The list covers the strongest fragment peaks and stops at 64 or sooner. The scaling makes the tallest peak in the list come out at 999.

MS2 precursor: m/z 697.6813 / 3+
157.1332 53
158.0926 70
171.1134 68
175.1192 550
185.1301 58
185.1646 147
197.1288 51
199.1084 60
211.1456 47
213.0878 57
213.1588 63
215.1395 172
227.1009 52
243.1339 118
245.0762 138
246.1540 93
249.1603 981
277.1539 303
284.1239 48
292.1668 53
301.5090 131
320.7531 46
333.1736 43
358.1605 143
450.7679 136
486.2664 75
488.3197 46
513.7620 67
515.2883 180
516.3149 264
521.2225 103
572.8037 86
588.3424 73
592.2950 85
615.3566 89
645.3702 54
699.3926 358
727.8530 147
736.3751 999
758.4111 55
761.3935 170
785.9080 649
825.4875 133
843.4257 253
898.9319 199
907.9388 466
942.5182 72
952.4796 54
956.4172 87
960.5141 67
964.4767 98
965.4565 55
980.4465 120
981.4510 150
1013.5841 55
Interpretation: YLEDVPTEDEIRDVLER
Est. probability: 99%
PTMs: none
Formula: C90H143N23O34
Calculated mass: 2090.0168 Da
Error: +2.5 ppm
Intensity explained: 72%
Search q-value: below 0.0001
Explained peaks: y1 175.1192; y4 516.3149; y7 2+ 450.7679; y8 2+ 515.2883; y9 2+ 572.8037; y12 2+ 736.3751; y13 2+ 785.9080; y14 2+ 843.4257; y15 2+ 907.9388; y16 2+ 964.4767; b2 277.1539; b4 521.2225; y1-NH3 158.0926; y12-NH3 2+ 727.8530; y15-H2O 2+ 898.9319; a2 249.1603; int(PT-CO) 171.1134; int(VL-CO) 185.1646; int(VP) 197.1288; int(PT) 199.1084; int(VL) 213.1588; int(LE-CO) 215.1395; int(LE) 243.1339; int(ED) 245.0762; int(LED) 358.1605

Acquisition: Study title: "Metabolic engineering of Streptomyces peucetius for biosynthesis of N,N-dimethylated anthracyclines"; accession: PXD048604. The analysed material came from Streptomyces peucetius subsp. caesius. Proteolytic enzyme: trypsin. MS2 spectra: HCD, acquired on Q Exactive HF.